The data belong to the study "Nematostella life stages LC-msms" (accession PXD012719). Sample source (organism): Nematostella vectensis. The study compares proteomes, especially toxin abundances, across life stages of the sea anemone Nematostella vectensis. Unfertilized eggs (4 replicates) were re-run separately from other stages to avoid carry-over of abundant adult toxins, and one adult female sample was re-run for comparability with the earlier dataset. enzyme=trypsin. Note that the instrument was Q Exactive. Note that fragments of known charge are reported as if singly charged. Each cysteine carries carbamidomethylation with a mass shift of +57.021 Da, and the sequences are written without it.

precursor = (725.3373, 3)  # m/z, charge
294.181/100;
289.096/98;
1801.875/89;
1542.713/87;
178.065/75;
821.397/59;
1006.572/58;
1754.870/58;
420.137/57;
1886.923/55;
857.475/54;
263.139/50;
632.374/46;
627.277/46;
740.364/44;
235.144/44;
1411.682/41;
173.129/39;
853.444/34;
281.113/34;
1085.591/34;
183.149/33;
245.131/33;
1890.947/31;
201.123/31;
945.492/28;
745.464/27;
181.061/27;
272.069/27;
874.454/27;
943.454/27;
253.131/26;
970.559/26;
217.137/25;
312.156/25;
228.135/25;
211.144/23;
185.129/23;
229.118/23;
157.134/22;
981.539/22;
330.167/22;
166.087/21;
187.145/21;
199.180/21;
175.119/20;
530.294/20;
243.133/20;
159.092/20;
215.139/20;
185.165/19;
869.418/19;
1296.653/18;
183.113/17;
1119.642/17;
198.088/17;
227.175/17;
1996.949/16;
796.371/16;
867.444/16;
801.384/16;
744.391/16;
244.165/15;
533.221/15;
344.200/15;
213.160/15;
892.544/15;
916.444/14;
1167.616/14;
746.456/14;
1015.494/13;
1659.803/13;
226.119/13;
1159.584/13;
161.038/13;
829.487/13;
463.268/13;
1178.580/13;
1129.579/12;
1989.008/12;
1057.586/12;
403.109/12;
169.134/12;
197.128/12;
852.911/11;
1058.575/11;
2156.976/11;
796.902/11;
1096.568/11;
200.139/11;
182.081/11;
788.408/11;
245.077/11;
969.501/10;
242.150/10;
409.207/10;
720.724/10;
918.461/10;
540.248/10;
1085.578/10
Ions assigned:
y2 +FK: 294.181
y3 +D: 409.207
y4 +M: 540.248
y5 +S: 627.277
y6 +L: 740.364
y7 +L: 853.444
y8 +K: 981.539
y9 +D: 1096.568
y10 +A: 1167.616
y11 +E: 1296.653
y12 +D: 1411.682
y13 +M: 1542.713
y14++ +V: 821.397
y15 +L: 1754.870
y16++ +M: 943.454
b2 +CQ: 289.096
b3 +M: 420.137
b4 +L: 533.221
y15-NH3++: 869.418
y17-NH3: 1996.949
b2-NH3: 272.069
b3-NH3: 403.109
int MLV: 344.200
Putative IDs:
#1 CQMLVMDEADKLLSMDFK	99%
Mods: only the fixed ones
Molecular formula: C92H152N22O30S4
Monoisotopic mass: 2172.9928 Da
Error: -1.2 ppm
Protein: RNA helicase (NEMVEDRAFT_v1g167719, A7S8H2)
Organism: Nematostella vectensis
Residues the ladder does not order: C1-Q2, F17-K18